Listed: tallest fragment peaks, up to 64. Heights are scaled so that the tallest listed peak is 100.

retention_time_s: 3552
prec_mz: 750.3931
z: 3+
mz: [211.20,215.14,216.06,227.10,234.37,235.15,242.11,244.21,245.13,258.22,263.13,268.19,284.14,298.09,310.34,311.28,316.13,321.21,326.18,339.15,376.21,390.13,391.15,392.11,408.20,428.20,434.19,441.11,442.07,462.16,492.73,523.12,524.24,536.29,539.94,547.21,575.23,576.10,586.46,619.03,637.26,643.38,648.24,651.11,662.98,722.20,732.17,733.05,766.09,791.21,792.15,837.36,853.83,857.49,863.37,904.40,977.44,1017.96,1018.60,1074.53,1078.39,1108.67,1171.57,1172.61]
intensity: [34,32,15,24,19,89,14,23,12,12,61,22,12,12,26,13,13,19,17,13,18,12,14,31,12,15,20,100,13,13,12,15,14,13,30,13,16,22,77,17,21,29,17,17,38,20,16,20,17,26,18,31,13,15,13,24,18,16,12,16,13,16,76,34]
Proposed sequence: YVIFGGEALQPGLLQSWNEK [0.99]
Modifications: none; Chemical formula: C105H157N25O30; Precursor mass error: +2.1 ppm; Intensity explained: 36%; Cleavages seen: 9 of 19; Observed mass: 2248.157 Da; Stretches of unproven order: Y1-V2, F4-G6, E7-Q10, G12-L13, Q15-S16, N18-K20
Fragment ions: 235.15 (a2), 263.13 (b2), 376.21 (b3), 390.13 (y3), 539.94 (b10++), 576.10 (y4), 586.46 (y10++), 637.26 (b6), 791.21 (y6), 837.36 (b8 or b16++), 904.40 (y7), 1074.53 (y9), 1171.57 (y10), 1172.61 (y10 M+1)

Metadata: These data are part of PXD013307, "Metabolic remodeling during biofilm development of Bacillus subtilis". The sample under study is from Bacillus subtilis subsp. subtilis NCIB 3610 = ATCC 6051 = DSM 10. Proteins were digested with trypsin. Precursor fragmentation: HCD. MS2 resolution: low (0.5 m/z tolerance).